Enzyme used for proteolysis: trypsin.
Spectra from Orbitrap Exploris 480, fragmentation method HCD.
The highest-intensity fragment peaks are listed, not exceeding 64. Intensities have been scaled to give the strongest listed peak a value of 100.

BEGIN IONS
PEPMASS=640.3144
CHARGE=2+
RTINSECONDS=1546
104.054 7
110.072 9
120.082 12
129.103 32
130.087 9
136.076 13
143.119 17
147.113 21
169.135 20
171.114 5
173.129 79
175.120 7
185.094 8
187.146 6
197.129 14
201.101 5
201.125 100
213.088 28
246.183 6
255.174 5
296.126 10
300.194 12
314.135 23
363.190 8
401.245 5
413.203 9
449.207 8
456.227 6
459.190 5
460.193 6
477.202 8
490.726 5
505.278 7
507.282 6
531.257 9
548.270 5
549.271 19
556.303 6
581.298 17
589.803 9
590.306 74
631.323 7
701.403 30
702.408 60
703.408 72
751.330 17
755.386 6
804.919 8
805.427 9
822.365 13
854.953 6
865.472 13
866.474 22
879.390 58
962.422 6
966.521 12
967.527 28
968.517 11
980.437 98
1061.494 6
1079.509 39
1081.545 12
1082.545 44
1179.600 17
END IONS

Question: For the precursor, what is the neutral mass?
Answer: The calculation (m/z − 1.00728) × 2 returns 1278.614 Da.

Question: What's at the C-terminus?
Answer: Lysine, K.

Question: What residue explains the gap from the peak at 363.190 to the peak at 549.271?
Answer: Measured gap 186.081 versus residue mass 186.079: a match to tryptophan (W).

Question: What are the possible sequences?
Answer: SLVTGASDWTDK
Estimated probability: 99%

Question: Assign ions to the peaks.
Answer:
y1-H2O 129.10
y1-NH3 130.09
y1 147.11
a2 173.13
b2 201.13
b3 300.19
y3 363.19
b4 401.25
y9 2+ 490.73
y4-H2O 531.26
y4 549.27
y6 751.33
y7 822.37
y8 879.39
y9-H2O 962.42
y9 980.44
y10-H2O 1061.49
y10 1079.51

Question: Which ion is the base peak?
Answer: m/z 201.125 represents b2, namely the first 2 residues (SL), charge 1+.

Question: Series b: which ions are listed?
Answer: b2, b3 and b4.

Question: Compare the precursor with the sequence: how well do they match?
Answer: That is an error of +3.9 ppm, since the calculated m/z is 640.3119.